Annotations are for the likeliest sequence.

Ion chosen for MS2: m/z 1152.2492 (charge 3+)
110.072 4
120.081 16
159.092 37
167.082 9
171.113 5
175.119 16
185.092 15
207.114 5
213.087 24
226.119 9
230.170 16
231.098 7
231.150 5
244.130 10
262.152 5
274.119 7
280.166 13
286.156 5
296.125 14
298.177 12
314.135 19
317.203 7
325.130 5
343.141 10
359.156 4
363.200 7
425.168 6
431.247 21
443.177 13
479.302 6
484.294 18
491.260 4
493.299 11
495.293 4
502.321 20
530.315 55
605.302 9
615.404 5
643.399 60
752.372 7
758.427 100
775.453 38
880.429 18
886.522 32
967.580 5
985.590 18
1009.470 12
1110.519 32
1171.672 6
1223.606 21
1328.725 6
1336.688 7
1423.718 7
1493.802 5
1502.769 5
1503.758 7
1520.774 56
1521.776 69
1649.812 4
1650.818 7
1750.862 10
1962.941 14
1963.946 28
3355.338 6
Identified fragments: 175.119: y1+ | 262.152: y2+ | 363.200: y3+ | 491.260: y4+ | 605.302: y5+ | 752.372: y6+ | 880.429: y7+ | 1009.470: y8+ | 1110.519: y9+ | 1223.606: y10+ | 1336.688: y11+ | 1423.718: y12+ | 1520.774: y13+ | 1649.812: y14+ | 1750.862: y15+ | 1962.941: y17+ | 886.522: b6+ | 985.590: b7+ | 493.299: b7++ | 1171.672: b8+ | 1502.769: y13-H2O+ | 1503.758: y13-NH3+ | 967.580: b7-H2O+ | 484.294: b7-H2O++ | 280.166: internal PSL-H2O | 296.125: internal PDT-H2O | 298.177: internal PSL | 314.135: internal PDT | 359.156: internal TEQ | 443.177: internal PDTE | 120.081: immonium F | 159.092: immonium W | 230.170: cleaved tag | 1521.776: y13+ isotope | 1650.818: y14+ isotope | 1963.946: y17+ isotope
Leading candidate: SNVIDK(tmt)VWSSFPDTEPSLITEQFNQTSR [0.99]
Precursor error: +0.1 ppm
Bonds covered: 19 of 27
Source protein: polyribonucleotide nucleotidyltransferase (PNPase, Q5U1D1)
Order not fixed by the main ion series: S1-K6, S9-F11, P12-D13

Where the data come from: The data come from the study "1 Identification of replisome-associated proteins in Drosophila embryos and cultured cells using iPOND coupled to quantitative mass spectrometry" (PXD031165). The sample derives from Drosophila melanogaster. Recorded for this sample: extract: iPOND streptavidin pull-down of EdU-labelled nascent chromatin; multiplexed conditions: EdU pulse and thymidine chase replicates. The proteins underwent trypsin digestion. Tandem mass spectra were obtained by HCD.